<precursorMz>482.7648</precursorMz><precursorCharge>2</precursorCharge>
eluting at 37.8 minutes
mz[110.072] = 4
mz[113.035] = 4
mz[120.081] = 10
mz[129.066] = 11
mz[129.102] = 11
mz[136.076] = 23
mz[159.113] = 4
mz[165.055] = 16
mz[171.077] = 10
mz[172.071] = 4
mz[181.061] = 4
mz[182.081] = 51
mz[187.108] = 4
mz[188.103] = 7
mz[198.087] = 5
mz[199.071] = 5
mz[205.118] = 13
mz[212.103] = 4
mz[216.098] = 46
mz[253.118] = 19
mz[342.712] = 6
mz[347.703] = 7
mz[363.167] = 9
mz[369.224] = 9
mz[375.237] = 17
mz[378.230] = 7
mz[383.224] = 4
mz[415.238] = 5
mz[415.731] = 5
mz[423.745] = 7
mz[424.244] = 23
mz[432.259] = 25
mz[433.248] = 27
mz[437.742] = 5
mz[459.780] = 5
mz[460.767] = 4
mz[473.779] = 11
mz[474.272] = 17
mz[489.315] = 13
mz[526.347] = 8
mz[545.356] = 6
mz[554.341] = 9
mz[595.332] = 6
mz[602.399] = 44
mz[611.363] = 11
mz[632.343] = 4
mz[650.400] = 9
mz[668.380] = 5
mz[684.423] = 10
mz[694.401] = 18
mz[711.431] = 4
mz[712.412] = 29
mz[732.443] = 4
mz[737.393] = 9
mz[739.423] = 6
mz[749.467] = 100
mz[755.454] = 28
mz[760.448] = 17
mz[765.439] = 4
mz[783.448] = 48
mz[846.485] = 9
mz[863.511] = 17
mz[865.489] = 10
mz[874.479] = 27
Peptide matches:
#1 VQRGIGTAY (99%)
Mods: none
Calculated monoisotopic mass: 963.5138 Da
Explained intensity: 30%
Protein match: Serine/threonine-protein kinase MRCK beta (CDC42BPB, Q9Y5S2)
Organism: Homo sapiens
Observed mass: 963.515 Da
Marked peaks: 182.08 y1, 783.45 b8, 712.41 b7, 755.45 a8, 136.08 imm Y, 253.12 y2, 694.40 b7-H2O, 611.36 b6, 554.34 b5, 737.39 y7, 526.35 a5, 347.70 b7-H2O(2+), 765.44 b8-H2O, 383.22 b8-H2O(2+)
Probable co-eluting peptide: TNFLRKSV, 2+, precursor 482.78. Ions: 205.12 y2, 216.10 b2, 363.17 b3, 489.32 y4, 602.40 y5, 749.47 y6, 760.45 b6, 863.51 y7

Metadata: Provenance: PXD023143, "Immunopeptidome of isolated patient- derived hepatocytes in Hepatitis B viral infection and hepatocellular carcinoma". Sample species: Homo sapiens. Experimental condition: extract: HLA-I bound peptides (immunoprecipitation). The peptides went into the measurement without being digested by a protease. Setup: Orbitrap Fusion Lumos, HCD.